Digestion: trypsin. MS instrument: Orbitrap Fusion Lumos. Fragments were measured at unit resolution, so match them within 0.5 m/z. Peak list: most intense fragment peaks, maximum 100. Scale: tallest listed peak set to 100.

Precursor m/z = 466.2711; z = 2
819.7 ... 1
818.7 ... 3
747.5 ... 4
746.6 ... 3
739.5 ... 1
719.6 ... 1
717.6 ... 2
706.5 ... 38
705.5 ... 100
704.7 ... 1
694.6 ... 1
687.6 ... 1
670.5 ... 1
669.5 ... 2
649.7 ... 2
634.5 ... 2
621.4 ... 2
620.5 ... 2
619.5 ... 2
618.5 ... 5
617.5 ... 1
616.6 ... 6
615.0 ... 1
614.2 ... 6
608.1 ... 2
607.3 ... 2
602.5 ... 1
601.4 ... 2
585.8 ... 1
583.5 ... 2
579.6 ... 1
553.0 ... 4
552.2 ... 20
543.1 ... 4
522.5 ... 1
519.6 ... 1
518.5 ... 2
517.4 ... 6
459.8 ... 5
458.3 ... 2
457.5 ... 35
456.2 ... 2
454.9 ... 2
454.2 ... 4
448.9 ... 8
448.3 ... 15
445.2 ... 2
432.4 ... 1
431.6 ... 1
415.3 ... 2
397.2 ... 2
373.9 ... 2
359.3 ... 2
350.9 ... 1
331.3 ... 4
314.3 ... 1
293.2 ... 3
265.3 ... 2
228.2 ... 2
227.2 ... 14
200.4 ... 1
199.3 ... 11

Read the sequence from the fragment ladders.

The precursor, m/z 466.2711 with charge state 2+, has neutral mass 930.528 Da.

y ions read from the C-terminal end; the starting point is water plus a proton (19.018):
y ion 331.3: +312.3 = perhaps R + R
y ion 517.4: +186.1 = W
y ion 618.5: +101.1 = T
y ion 705.5: +87.0 = S
y ion 818.7: +113.2 = L/I
From the final y ion to the full peptide (MH+): 112.8 = L/I

The steps fix LLSTW[312.3], where a mass stands for residues that they leave open. L is written for L/I.

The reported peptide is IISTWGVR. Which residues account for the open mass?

GVR accounts for the 312.3 gap (calc. 312.191).
Its calculated mass is 930.529 Da, and the precursor gives 930.528.

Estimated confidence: confident, 99%
Peak labels: y3 = 331.3; y4 = 517.4; y5 = 618.5; y6 = 705.5; y7 = 818.7; b2 = 227.2; a2 = 199.3; parent-18(2+) = 457.5; y4 isotope = 518.5; y5 isotope = 619.5; y6 isotope = 706.5; y7 isotope = 819.7